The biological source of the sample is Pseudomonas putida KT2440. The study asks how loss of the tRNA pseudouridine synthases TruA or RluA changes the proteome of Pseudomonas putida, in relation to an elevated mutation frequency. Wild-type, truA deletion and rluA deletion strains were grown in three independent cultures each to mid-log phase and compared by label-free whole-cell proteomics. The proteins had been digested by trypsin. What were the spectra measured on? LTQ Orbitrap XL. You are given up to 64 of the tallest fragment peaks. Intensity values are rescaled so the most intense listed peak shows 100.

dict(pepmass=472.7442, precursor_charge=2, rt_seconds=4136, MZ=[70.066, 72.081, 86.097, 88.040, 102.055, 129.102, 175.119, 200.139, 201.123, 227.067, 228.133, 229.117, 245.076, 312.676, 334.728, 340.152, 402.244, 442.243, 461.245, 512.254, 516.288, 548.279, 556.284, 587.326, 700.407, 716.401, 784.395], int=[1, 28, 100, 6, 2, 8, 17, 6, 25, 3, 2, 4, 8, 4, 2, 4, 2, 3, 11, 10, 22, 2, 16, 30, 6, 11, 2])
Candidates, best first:
1. EDLANNLR | very high
Elemental formula: C38H65N13O15; Precursor mass error: +1.6 ppm; Explained intensity: 71%; Protein: L,D-TPase catalytic domain-containing protein (PP_2320, Q88KH0)
Fragment annotation: 86.10 imm. L/I; 88.04 imm. D; 102.06 a_1; 175.12 y_1; 200.14 NL-CO internal; 201.12 DL-CO internal; 227.07 b_2-H2O; 228.13 NL internal; 229.12 DL internal; 245.08 b_2; 340.15 b_3-H2O; 402.24 y_3; 516.29 y_4; 587.33 y_5; 700.41 y_6